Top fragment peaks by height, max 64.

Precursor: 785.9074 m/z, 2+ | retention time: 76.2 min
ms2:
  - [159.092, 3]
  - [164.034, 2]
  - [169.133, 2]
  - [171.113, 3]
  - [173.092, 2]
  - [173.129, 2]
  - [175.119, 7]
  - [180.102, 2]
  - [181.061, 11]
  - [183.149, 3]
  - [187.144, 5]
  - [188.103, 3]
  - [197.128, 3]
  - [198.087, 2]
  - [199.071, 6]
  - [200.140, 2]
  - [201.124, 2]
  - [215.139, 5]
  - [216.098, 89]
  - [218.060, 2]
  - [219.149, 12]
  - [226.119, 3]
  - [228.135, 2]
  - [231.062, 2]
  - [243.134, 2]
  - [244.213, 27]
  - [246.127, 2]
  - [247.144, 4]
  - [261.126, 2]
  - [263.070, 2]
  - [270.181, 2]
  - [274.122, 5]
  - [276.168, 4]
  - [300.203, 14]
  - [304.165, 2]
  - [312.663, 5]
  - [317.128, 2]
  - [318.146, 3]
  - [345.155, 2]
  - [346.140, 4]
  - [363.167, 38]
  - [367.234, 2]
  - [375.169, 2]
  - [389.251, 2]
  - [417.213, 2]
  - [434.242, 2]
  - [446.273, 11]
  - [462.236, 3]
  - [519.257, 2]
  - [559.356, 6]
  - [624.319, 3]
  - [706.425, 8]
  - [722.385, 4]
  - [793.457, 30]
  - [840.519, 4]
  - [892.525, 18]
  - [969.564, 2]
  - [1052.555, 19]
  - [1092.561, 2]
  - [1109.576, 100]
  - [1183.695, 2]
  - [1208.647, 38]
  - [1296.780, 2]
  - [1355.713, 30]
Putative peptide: SQFVGC(cam)VSFLGLTR [high, 99%]
Modified residues: carbamidomethylation on C6; Monoisotopic mass: 1569.7973 Da; Intensity explained: 79%; Bonds covered: 12 of 13; From protein: Grainin, putative (EHI_060380, C4M6J3); Protein's organism: Entamoeba histolytica; Residues the ladder does not order: S1-Q2
Peaks accounted for: 171.11 internal LG, 175.12 y1, 187.14 internal LT-CO, 188.10 a2, 197.13 internal LT-H2O, 198.09 b2-H2O, 199.07 b2-NH3, 215.14 internal LT, 216.10 b2, 218.06 internal GC(cam), 219.15 internal FV-CO, 247.14 internal FV, 276.17 y2, 304.17 internal FVG, 317.13 internal VGC(cam), 345.16 b3-H2O, 346.14 b3-NH3, 363.17 b3, 389.25 y3, 434.24 a4, 446.27 y4, 462.24 b4, 519.26 b5, 559.36 y5, 706.43 y6, 793.46 y7, 892.53 y8, 1052.56 y9, 1092.56 y10-NH3, 1109.58 y10, 1208.65 y11, 1355.71 y12

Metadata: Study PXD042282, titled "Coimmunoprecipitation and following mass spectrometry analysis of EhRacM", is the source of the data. Organism(s): Entamoeba histolytica HM-1:IMSS. Experimental condition: strain: HM-1:IMSS; material: trophozoites; genotype: empty vector (pEhEx-HA mock); treatment: DSP crosslinking; medium: BIS medium; extract: anti-HA co-immunoprecipitation eluate. Proteolysis was carried out with trypsin. The mass spectrometer was Orbitrap Fusion Lumos.